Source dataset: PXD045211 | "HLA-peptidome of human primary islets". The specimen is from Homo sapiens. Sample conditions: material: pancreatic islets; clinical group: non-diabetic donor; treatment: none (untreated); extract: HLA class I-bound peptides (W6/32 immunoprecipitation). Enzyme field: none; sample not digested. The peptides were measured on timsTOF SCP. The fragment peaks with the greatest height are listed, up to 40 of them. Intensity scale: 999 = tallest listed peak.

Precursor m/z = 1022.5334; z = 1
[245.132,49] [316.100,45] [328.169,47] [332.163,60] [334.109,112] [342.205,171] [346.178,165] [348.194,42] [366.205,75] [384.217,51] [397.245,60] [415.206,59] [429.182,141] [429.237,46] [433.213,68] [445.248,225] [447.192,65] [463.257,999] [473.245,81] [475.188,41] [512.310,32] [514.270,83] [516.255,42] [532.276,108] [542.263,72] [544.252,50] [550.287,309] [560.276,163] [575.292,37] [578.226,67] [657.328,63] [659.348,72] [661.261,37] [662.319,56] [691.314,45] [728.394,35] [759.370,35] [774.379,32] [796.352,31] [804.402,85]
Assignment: ILDMSPFTV
Confidence in the match: 99%
Other possibilities: -
Theoretical neutral mass: 1021.5154 Da
Precursor error: +10.5 ppm
Share of listed intensity explained: 75%
Cleavages seen: 6 of 8
Source protein: H(+)/Cl(-) exchange transporter 3 (CLCN3, P51790)
Species: Homo sapiens
Ion assignments: int(PF) = 245.132; int(DMS-H2O) = 316.100; int(PFT-H2O) = 328.169; int(SPF) = 332.163; int(DMS) = 334.109; b3 = 342.205; int(PFT) = 346.178; y3-H2O = 348.194; y3 = 366.205; int(SPFT) = 433.213; y4-H2O = 445.248; int(LDMS) = 447.192; y4 = 463.257; b4 = 473.245; y5-H2O = 532.276; b5-H2O = 542.263; y5 = 550.287; b5 = 560.276; b6 = 657.328; y7 = 796.352; b7 = 804.402